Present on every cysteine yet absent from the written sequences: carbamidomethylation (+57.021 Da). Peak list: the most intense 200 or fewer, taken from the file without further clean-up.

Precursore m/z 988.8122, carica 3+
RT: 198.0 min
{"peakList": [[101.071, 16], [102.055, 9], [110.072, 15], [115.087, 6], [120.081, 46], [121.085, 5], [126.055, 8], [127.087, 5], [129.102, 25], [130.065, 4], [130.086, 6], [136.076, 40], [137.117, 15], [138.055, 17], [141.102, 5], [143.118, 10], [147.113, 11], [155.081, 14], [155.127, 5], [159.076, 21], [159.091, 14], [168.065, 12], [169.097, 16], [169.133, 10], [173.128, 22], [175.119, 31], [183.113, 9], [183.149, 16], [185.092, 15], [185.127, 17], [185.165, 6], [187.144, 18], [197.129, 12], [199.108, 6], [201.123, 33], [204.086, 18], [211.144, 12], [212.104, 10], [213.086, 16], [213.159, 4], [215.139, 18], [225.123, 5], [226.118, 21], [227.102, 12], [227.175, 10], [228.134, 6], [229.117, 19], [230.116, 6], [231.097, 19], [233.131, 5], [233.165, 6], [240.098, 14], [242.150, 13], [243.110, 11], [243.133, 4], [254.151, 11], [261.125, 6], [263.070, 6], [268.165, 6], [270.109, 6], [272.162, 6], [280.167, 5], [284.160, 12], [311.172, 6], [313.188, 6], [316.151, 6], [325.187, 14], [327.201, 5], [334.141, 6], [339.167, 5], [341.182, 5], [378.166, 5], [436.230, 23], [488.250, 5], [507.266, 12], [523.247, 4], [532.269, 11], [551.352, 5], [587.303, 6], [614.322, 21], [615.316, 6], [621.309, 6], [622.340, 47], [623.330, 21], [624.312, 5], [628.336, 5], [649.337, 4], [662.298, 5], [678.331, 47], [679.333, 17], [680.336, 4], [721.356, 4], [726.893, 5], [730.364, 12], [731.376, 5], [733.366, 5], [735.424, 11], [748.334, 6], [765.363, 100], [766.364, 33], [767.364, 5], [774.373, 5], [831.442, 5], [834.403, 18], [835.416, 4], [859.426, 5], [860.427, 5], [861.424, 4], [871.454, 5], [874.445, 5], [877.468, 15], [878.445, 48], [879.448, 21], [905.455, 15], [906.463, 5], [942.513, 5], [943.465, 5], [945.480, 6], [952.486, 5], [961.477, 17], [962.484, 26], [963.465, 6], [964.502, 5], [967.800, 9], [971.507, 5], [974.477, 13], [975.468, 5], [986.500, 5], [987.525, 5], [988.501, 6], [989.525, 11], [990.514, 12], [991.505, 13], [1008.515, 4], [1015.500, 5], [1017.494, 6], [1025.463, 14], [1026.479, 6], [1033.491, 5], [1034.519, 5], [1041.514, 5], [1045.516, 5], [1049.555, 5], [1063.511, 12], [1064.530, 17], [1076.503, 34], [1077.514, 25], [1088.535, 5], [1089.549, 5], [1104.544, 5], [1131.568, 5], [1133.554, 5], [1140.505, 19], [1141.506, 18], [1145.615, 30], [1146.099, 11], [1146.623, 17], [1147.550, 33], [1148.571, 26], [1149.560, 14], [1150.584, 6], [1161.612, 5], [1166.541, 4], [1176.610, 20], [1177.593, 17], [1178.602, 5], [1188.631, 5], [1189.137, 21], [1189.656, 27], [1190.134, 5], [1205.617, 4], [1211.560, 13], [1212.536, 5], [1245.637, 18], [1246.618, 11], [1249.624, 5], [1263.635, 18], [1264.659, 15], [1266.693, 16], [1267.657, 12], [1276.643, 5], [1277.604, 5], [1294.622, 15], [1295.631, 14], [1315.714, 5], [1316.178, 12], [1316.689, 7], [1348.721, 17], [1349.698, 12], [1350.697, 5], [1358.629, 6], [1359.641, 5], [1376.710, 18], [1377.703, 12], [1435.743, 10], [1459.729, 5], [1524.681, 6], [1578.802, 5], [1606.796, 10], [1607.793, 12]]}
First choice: SALDQYRAGTLSITEFADM(+15.99)LSGNAGGFR
Posterior probability: 99%
Modifications: oxidation on M19
Protein match: Plectin (PLEC, Q15149)
Position in protein: 4354-4381
Protein's organism: Homo sapiens
Assigned peaks: 101.07 -> imm. Q, 102.06 -> imm. E, 120.08 -> imm. F, 121.09 -> imm. F M+1, 136.08 -> imm. Y, 159.08 -> b2+, 175.12 -> y1+, 212.10 -> int. AGT-H2O, 230.12 -> int. AGT, 243.11 -> int. GNA, 254.15 -> b3-H2O+, 272.16 -> b3+, 334.14 -> int. FAD, 378.17 -> int. TEF, 436.23 -> y4+, 507.27 -> y5+, 523.25 -> b10-H2O++, 532.27 -> b10++, 621.31 -> y6+, 678.33 -> y7+, 679.33 -> y7+ M+1, 680.34 -> y7+ M+2, 748.33 -> y8-NH3+, 765.36 -> y8+, 766.36 -> y8+ M+1, 767.36 -> y8+ M+2, 834.40 -> b7+, 860.43 -> y9-H2O+, 861.42 -> y9-H2O+ M+1, 878.45 -> y9+, 879.45 -> y9+ M+1, 905.46 -> b8+, 906.46 -> b8+ M+1, 961.48 -> b18-H2O++, 962.48 -> b9+, 1025.46 -> y10+, 1045.52 -> b10-H2O+, 1063.51 -> b10+, 1140.51 -> y11+, 1141.51 -> y11+ M+1, 1147.55 -> y12-CH4SO+, 1176.61 -> b11+, 1211.56 -> y12+, 1245.64 -> b12-H2O+, 1246.62 -> b12-NH3+, 1263.64 -> b12+, 1294.62 -> y13-CH4SO+, 1295.63 -> y13-CH4SO+ M+1, 1348.72 -> a13+, 1358.63 -> y13+, 1359.64 -> y13+ M+1, 1376.71 -> b13+, 1377.70 -> b13+ M+1, 1459.73 -> b14-H2O+, 1578.80 -> a15+, 1606.80 -> b15+, 1607.79 -> b15+ M+1

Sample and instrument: The sample comes from Homo sapiens. The digestion used trypsin. Fragmentation was done with HCD.